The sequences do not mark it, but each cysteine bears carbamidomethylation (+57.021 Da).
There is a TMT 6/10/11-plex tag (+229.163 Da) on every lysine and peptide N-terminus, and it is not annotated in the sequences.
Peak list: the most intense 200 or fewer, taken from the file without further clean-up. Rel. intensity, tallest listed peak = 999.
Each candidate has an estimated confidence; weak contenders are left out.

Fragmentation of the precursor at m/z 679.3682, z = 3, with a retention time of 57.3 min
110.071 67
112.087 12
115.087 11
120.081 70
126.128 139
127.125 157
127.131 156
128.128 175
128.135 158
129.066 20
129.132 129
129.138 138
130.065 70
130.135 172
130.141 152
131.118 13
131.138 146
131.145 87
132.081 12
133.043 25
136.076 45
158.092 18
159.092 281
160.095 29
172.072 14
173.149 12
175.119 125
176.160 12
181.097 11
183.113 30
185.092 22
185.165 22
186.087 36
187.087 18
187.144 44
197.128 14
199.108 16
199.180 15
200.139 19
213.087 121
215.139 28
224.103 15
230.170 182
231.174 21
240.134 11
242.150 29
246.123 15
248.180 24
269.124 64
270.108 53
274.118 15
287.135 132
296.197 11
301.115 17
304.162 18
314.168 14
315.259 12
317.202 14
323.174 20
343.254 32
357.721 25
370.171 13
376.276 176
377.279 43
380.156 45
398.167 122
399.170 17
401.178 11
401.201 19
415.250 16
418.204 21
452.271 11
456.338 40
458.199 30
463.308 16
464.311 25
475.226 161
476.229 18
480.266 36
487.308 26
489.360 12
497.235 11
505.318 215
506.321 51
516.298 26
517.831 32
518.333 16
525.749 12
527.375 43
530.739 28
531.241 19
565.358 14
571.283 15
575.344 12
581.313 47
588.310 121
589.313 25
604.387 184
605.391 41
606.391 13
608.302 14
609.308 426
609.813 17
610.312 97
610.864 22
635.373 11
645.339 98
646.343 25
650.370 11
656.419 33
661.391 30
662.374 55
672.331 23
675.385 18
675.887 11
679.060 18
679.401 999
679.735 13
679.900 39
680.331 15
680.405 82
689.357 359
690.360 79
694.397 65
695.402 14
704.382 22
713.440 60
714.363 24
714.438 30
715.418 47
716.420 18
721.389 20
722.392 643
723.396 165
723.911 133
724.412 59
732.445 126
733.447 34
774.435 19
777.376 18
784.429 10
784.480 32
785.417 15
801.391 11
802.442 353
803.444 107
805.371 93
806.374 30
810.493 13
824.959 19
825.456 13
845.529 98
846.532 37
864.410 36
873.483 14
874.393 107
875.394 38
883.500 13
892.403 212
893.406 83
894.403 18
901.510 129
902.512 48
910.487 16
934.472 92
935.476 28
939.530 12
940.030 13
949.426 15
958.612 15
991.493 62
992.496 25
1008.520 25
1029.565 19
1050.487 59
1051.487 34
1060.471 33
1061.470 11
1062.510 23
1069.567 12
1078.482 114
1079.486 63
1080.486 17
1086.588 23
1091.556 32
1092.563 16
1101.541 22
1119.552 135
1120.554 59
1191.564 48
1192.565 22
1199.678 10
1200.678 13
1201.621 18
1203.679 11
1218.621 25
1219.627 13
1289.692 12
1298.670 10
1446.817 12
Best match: ANTECSWIIQVEK
Confidence: 0.99
PTMs: only the fixed ones; Elemental formula: C84[13C]8H148N20[15N]2O27S; Mass error: +0.7 ppm; Matched intensity: 38%; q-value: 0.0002; Protein match: Cubilin (Cubn, Q9JLB4); Location: 1532-1544; Organism: Mus musculus; Residues whose order the peaks leave open: A1-N2
Peak assignments: [(376.276, "y1"), (505.318, "y2"), (604.387, "y3"), (732.445, "y4"), (845.529, "y5"), (958.612, "y6"), (415.250, "b2"), (516.298, "b3"), (645.339, "b4"), (805.371, "b5"), (892.403, "b6"), (1078.482, "b7"), (1191.564, "b8"), (487.308, "y2-H2O"), (714.438, "y4-H2O"), (715.418, "y4-NH3"), (357.721, "y4-H2O²⁺"), (874.393, "b6-H2O"), (1060.471, "b7-H2O"), (777.376, "a5"), (864.410, "a6"), (1050.487, "a7"), (133.043, "immonium C(cam)"), (159.092, "immonium W"), (230.170, "intact tag"), (126.128, "tag reporter"), (127.125, "tag reporter"), (127.131, "tag reporter"), (128.128, "tag reporter"), (128.135, "tag reporter"), (129.132, "tag reporter"), (129.138, "tag reporter"), (130.135, "tag reporter"), (130.141, "tag reporter"), (131.138, "tag reporter"), (131.145, "tag reporter"), (160.095, "immonium W 13C"), (231.174, "intact tag 13C"), (377.279, "y1 13C"), (506.321, "y2 13C"), (605.391, "y3 13C"), (606.391, "y3 13C2"), (646.343, "b4 13C"), (716.420, "y4-NH3 13C"), (733.447, "y4 13C"), (806.374, "b5 13C"), (846.532, "y5 13C"), (875.394, "b6-H2O 13C"), (893.406, "b6 13C"), (894.403, "b6 13C2"), (1051.487, "a7 13C"), (1061.470, "b7-H2O 13C"), (1079.486, "b7 13C"), (1080.486, "b7 13C2"), (1192.565, "b8 13C")]

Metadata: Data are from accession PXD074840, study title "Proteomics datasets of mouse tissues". The biological source of the sample is Mus musculus. Proteins were subjected to digestion with trypsin. The peptide ions were fragmented by HCD; the mass spectrometer was Orbitrap Exploris 240.